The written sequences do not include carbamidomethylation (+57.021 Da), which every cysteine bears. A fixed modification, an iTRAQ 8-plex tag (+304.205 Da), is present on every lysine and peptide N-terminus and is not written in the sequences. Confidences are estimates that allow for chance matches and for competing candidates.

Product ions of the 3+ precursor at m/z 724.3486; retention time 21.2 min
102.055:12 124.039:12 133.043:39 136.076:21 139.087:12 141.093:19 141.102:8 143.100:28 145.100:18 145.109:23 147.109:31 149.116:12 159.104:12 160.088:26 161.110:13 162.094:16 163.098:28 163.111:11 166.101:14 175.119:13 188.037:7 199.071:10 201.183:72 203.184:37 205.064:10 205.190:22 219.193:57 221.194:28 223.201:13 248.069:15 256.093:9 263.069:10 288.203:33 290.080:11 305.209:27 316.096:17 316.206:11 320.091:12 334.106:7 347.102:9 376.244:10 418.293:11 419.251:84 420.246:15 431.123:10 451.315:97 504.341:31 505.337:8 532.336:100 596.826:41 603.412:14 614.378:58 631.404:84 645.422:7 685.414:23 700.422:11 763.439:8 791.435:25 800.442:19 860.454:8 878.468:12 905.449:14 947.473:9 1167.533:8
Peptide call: NLVCSCEGM[Oxidation]DAYK, 99%
PTMs: oxidation on M9
Theoretical neutral mass: 2170.0318 Da
Explained intensity: 48%
Bond coverage: 11 of 12
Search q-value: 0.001
From protein: Glycine dehydrogenase (decarboxylating) (gcvP, B0JQ00)
Organism: Microcystis aeruginosa
Annotation: 532.336 b2, 451.315 y1, 631.404 b3, 419.251 b1, 614.378 y2, 133.043 imm(C(cam)), 504.341 a2, 305.209 intact tag, 791.435 b4, 685.414 y3, 136.076 imm(Y), 800.442 y4, 316.096 internal-EGM[Oxidation]-H2O, 603.412 a3, 878.468 b5, 320.091 internal-GM[Oxidation]D, 102.055 imm(E), 947.473 y5, 347.102 internal-CEG, 860.454 b5-H2O, 1167.533 b7, 763.439 a4, 334.106 internal-EGM[Oxidation]

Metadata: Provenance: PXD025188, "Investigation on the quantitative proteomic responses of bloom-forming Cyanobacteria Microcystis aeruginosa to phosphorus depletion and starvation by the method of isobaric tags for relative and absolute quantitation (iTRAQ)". The origin of the sample is Microcystis aeruginosa. The sample: strain: FACHB-905; material: cells; medium: BG-11 with varied phosphorus; time: 7 days; mixed conditions: phosphorus 5.4 mg/L (2 replicates), 0.054 mg/L (3 replicates), 0 mg/L (3 replicates); fraction: SCX fraction 6. Proteins were digested with trypsin. Spectra were acquired by HCD fragmentation; the instrument was Q Exactive HF.